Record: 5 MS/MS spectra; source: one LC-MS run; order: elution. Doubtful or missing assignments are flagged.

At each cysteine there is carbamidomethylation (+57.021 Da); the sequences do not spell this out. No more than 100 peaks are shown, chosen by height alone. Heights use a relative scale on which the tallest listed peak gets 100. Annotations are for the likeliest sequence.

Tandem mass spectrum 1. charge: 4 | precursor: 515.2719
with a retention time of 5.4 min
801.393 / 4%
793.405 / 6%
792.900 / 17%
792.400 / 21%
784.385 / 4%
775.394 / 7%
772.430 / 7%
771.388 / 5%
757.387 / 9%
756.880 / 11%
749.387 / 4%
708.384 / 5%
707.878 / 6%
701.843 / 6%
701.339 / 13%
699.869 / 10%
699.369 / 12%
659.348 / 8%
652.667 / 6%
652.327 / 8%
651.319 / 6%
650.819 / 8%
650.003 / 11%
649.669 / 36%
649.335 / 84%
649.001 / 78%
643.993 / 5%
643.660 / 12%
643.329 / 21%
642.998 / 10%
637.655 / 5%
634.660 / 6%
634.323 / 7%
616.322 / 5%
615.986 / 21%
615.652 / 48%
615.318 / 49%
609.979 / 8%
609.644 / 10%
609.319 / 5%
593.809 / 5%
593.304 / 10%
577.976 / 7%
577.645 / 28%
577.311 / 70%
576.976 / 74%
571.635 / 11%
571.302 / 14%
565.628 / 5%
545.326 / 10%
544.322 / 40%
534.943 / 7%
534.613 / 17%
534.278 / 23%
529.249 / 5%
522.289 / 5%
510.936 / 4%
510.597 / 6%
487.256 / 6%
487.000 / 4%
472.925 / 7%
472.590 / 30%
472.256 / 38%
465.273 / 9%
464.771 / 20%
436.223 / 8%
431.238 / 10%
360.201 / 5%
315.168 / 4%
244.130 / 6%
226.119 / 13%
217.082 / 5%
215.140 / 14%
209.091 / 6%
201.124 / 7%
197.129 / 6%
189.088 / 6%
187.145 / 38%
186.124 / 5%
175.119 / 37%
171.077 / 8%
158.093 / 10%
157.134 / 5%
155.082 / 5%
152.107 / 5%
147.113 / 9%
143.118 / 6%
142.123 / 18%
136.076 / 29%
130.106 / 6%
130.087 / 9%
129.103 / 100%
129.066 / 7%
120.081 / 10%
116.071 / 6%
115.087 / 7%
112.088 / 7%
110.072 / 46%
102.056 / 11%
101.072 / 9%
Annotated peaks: 175.119 = y1 +R; 360.201 = y3 +NA; 431.238 = y4 +A; 544.322 = y5 +I; 659.348 = y6 +D; 772.430 = y7 +I; 464.771 = y8++ +R; 522.289 = y9++ +D; 707.878 = y12++ +TNR; 472.256 = y12+++; 510.597 = y13+++ +D; 534.278 = y14+++ +A; 576.976 = y15+++ +K; 615.318 = y16+++ +D; 649.001 = y17+++ +T; 487.000 = y17++++; 215.140 = b2 +IT; 158.093 = y1-NH3; 699.369 = y12-NH3++; 756.880 = y13-NH3++; 792.400 = y14-NH3++; 197.129 = b2-H2O; 187.145 = a2; 189.088 = internal TD-CO; 217.082 = internal TD; 244.130 = internal DK; 315.168 = internal DKA; 112.088 = imm. R-NH3; 465.273 = y8++ isotope; 472.590 = y12+++ isotope; 472.925 = y12+++ 2nd isotope; 487.256 = y17++++ isotope; 510.936 = y13+++ isotope; 534.613 = y14+++ isotope; 534.943 = y14+++ 2nd isotope; 545.326 = y5 isotope; 577.311 = y15+++ isotope; 577.645 = y15+++ 2nd isotope; 577.976 = y15+++ 3rd isotope; 615.652 = y16+++ isotope; 615.986 = y16+++ 2nd isotope; 616.322 = y16+++ 3rd isotope; 649.335 = y17+++ isotope; 649.669 = y17+++ 2nd isotope; 650.003 = y17+++ 3rd isotope; 699.869 = y12-NH3++ isotope; 708.384 = y12++ isotope; 757.387 = y13-NH3++ isotope; 792.900 = y14-NH3++ isotope; 793.405 = y14-NH3++ 2nd isotope
Candidate: ITDKADTNRDRIDIANAR - very strong, 99%
Chemical formula: C83H144N30O31; Precursor mass error: -1.4 ppm; Precursor neutral mass: 2057.058 Da; Stretches of unproven order: T7-R9, N16-A17

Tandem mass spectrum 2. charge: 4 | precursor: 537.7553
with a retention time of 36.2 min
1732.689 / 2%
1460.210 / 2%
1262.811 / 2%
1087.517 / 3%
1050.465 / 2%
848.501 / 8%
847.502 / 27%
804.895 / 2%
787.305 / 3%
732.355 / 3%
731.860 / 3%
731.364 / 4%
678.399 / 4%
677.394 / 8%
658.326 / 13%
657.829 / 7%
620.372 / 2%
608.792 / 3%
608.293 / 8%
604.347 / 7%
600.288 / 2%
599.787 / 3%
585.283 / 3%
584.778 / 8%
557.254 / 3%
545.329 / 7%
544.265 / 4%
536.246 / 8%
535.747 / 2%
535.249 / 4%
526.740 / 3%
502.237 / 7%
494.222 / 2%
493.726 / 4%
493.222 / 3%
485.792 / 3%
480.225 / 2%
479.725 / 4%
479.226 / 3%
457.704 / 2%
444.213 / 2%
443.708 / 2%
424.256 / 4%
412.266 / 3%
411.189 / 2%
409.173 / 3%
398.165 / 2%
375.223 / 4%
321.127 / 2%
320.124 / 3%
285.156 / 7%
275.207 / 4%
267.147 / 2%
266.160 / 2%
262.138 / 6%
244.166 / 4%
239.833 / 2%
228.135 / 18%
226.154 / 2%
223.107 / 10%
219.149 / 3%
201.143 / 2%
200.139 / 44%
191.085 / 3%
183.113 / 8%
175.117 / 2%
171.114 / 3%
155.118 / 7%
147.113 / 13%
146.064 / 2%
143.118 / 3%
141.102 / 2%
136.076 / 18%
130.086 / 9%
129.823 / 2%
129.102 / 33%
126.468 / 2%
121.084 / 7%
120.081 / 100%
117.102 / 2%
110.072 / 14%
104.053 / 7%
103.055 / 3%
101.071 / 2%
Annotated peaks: 147.113 = y1 +K; 275.207 = y2 +K; 412.266 = y3 +H; 1087.517 = y8; 544.265 = y8++; 608.293 = y9++ +Q; 657.829 = y10++ +V; 731.364 = y11++ +F; 804.895 = y12++ +F; 129.102 = y1-H2O; 130.086 = y1-NH3; 599.787 = y9-NH3++; 191.085 = a2; 101.071 = imm. Q; 104.053 = imm. M; 110.072 = imm. H; 120.081 = imm. F; 136.076 = imm. Y; 121.084 = imm. F isotope; 600.288 = y9-NH3++ isotope; 608.792 = y9++ isotope; 731.860 = y11++ isotope; 732.355 = y11++ 2nd isotope
Candidate: MSSYAFFVQTCREEHKK - moderate, 75%; or M[+15.9949]SAYAFFVQTCREEHKK - very weak, 15%
Precursor neutral mass: 2146.992 Da

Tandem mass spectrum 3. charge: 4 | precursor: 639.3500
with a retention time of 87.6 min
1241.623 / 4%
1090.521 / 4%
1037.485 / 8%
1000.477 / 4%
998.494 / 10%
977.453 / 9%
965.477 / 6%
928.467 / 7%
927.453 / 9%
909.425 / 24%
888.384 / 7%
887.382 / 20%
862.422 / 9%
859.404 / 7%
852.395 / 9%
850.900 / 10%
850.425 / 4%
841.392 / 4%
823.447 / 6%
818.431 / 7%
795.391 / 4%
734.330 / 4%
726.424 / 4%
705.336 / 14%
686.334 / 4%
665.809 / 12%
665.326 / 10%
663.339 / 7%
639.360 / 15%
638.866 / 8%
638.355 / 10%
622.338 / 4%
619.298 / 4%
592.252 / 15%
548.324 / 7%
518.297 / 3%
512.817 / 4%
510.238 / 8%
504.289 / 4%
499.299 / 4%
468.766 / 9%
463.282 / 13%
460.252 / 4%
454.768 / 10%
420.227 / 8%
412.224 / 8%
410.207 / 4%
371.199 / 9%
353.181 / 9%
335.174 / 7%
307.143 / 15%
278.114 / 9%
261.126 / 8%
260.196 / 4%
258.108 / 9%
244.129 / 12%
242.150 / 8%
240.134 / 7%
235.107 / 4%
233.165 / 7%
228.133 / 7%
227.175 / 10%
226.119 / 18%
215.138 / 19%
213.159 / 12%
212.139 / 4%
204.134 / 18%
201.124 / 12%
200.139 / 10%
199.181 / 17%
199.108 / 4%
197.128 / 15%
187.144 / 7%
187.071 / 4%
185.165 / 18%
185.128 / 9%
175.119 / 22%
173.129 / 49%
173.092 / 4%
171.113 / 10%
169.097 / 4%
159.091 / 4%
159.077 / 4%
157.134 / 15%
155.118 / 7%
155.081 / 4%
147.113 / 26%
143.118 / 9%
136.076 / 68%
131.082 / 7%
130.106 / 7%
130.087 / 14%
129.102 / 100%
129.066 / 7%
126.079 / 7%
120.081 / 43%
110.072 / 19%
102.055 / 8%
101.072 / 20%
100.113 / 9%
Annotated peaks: 147.113 = y1 +K; 307.143 = y2 +C; 420.227 = y3 +L; 548.324 = y4 +K; 663.339 = y5 +D; 927.453 = y7 +TY; 998.494 = y8 +A; 1241.623 = y10 +DK; 371.199 = b3 +VRD; 499.299 = b4 +K; 726.424 = b6 +LN; 129.102 = y1-H2O; 130.087 = y1-NH3; 686.334 = y11-NH3++; 120.081 = b2-NH3++; 823.447 = b7-NH3; 412.224 = b7-NH3++; 468.766 = b8-NH3++; 518.297 = b9-NH3++; 136.076 = imm. Y; 130.106 = y1-H2O isotope
Candidate: VRDKLNNLVLFDKATYDKLCK selected as M+1 - weak, 55%; or VRDKLNN[+0.9840]LVLFDKATYDKLCK - very weak, 30%
Precursor neutral mass: 2553.371 Da (M+1 peak)

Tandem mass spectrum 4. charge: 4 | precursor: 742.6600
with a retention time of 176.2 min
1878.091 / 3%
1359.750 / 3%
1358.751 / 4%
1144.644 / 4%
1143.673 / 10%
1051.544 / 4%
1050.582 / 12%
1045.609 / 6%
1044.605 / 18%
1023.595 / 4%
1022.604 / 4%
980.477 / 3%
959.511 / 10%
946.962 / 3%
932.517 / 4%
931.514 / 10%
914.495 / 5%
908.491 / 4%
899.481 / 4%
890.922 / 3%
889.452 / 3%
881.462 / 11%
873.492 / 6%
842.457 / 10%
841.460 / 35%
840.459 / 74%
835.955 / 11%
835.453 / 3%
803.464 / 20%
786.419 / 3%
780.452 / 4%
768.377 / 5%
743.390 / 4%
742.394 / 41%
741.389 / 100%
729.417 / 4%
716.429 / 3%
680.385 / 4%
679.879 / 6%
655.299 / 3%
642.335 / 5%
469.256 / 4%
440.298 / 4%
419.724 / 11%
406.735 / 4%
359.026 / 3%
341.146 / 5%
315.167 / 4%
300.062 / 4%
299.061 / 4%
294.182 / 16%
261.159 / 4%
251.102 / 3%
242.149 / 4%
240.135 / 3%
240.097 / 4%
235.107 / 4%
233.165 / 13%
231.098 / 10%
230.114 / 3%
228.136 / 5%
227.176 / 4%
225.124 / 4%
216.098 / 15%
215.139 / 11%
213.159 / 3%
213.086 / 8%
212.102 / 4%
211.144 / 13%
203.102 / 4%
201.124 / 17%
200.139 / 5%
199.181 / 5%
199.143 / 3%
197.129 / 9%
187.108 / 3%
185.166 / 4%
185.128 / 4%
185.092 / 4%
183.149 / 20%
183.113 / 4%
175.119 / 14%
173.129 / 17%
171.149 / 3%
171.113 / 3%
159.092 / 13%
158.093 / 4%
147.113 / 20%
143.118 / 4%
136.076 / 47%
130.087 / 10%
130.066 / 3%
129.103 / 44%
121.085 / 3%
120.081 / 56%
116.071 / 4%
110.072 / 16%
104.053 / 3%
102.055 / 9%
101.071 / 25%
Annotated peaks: 147.113 = y1 +K; 716.429 = y6; 803.464 = y7 +S; 931.514 = y8 +Q; 1044.605 = y9 +L; 1143.673 = y10 +V; 1358.751 = y12 +SQ; 679.879 = y12++; 729.417 = y13++ +V; 908.491 = y16++ +EQT; 171.113 = b2 +VA; 440.298 = b4 +LR; 840.459 = b8; 469.256 = b9++ +P; 1050.582 = b10 +L; 129.103 = y1-H2O; 130.087 = y1-NH3; 914.495 = y8-NH3; 835.453 = y15-NH3++; 899.481 = y16-H2O++; 143.118 = a2; 315.167 = internal VSQ; 101.071 = imm. Q; 102.055 = imm. E; 680.385 = y12++ isotope; 835.955 = y15-NH3++ isotope; 841.460 = b8 isotope; 842.457 = b8 2nd isotope; 932.517 = y8 isotope; 1045.609 = y9 isotope; 1359.750 = y12 isotope
Candidate: VALRGEDVPLTEQTVSQVLQSAKEQIK selected as M+1 - strong, 90%
Chemical formula: C128H220N36O44; Precursor neutral mass: 2966.611 Da (M+1 peak); Stretches of unproven order: V1-A2, L3-R4, G5-V8, E12-T14, S16-Q17, A22-I26

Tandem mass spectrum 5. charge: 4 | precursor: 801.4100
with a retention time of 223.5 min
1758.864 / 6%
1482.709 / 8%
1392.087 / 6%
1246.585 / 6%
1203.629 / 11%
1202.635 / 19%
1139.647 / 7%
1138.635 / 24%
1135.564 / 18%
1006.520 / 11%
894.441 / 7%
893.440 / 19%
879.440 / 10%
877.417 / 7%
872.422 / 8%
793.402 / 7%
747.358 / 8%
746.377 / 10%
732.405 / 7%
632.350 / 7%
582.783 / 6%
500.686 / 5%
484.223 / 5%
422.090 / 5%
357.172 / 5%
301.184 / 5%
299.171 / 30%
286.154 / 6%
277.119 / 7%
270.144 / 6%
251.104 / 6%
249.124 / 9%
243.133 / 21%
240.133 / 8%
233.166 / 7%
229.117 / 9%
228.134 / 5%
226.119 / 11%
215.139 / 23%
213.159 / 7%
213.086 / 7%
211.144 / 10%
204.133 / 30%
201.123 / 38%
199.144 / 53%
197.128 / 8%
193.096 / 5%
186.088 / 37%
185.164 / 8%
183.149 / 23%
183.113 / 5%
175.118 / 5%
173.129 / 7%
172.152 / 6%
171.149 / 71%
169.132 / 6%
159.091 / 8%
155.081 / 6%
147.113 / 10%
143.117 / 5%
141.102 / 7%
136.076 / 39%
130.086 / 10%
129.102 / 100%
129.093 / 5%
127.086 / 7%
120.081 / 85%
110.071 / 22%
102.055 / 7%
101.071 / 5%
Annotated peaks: 147.113 = y1 +K; 204.133 = y2 +G; 746.377 = y7; 893.440 = y8 +F; 1006.520 = y9 +L; 1135.564 = y10 +E; 1482.709 = y13 +EAF; 879.440 = y15++ +FK; 199.144 = b2 +VV; 129.102 = y1-H2O; 130.086 = y1-NH3; 171.149 = a2; 357.172 = internal DQL; 101.071 = imm. Q; 102.055 = imm. E; 120.081 = imm. F; 172.152 = a2 isotope; 894.441 = y8 isotope
Candidate: VVIEFNKDQLEEFKEAFELFDRVGDGK selected as M+1 - strong, 90%
Chemical formula: C146H221N35O46; Precursor neutral mass: 3201.611 Da (M+1 peak); Stretches of unproven order: I3-E12, F13-K14, E15-F17, D21-D25

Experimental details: The sample analysed here came from Homo sapiens. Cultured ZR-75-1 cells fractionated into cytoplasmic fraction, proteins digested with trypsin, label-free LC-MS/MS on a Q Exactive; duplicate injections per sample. The sample: strain: ZR-75-1; material: cultured breast cancer cells; health: breast carcinoma cell line; method: label-free LC-MS/MS, Q Exactive. The peptides come from proteins digested with trypsin. Method used for fragmentation: HCD.